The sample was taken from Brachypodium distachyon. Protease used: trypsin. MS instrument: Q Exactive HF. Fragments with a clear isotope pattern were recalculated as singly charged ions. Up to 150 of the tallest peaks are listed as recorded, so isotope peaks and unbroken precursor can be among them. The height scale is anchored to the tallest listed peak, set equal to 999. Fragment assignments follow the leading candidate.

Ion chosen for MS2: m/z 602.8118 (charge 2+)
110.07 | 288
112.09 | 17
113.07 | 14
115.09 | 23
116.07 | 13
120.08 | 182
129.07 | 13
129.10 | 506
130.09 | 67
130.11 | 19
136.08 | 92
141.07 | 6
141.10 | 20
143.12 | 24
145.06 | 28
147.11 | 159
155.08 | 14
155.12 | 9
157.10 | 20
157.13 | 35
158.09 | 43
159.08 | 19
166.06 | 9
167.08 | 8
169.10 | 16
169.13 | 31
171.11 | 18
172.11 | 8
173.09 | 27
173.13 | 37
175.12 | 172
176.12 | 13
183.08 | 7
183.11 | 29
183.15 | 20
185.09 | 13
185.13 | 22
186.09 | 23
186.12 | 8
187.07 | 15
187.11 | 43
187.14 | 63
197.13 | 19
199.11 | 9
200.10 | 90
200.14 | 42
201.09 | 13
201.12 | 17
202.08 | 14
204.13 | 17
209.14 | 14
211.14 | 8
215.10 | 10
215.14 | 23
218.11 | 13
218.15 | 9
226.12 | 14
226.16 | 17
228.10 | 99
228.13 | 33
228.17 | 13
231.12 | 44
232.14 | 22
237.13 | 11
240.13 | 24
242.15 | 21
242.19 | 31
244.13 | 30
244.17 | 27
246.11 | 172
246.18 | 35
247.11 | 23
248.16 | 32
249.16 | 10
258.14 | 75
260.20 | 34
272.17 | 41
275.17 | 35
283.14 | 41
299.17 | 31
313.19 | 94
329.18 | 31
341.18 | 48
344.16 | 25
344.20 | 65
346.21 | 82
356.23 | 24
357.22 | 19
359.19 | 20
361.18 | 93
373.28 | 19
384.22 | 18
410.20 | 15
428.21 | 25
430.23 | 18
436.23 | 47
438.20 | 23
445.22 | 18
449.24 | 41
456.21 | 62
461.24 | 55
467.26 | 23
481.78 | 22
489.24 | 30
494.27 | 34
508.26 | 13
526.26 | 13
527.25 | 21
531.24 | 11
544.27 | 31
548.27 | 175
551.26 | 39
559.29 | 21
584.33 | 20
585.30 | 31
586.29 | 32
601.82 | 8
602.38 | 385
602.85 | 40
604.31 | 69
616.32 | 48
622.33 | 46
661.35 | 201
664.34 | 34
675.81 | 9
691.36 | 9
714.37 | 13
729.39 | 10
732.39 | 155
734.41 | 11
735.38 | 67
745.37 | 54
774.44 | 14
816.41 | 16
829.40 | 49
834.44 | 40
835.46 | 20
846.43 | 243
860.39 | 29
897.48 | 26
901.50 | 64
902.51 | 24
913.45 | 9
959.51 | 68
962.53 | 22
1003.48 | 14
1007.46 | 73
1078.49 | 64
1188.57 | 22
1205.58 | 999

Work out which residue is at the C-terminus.
Lysine, i.e. K.

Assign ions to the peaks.
y1 +K at 147.11 | y2 +Q at 275.17 | y3 +A at 346.21 | y4 +D at 461.24 | y5 +S at 548.27 | y6 +L at 661.35 | y7 +A at 732.39 | y8 +N at 846.43 | y9 +L at 959.51 | y11++ +GT at 559.29 | b2 +SG at 145.06 | b3 +T at 246.11 | b4 +L at 359.19 | b6 +NA at 544.27 | y1-H2O at 129.10 | y1-NH3 at 130.09 | y2-NH3 at 258.14 | y3-NH3 at 329.18 | y5-NH3 at 531.24 | y7-H2O at 714.37 | y8-NH3 at 829.40 | b3-H2O at 228.10 | b4-H2O at 341.18 | b6-H2O at 526.26 | b6-NH3 at 527.25 | a3 at 218.11 | internal-LNA at 299.17 | y1-H2O iso1 at 130.11 | b3 iso1 at 247.11

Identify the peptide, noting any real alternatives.
SGTLNALSDAQK, probability 0.99

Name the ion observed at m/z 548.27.
Peak m/z 548.27 -> y5: the last 5 residues (SDAQK), charge 1+.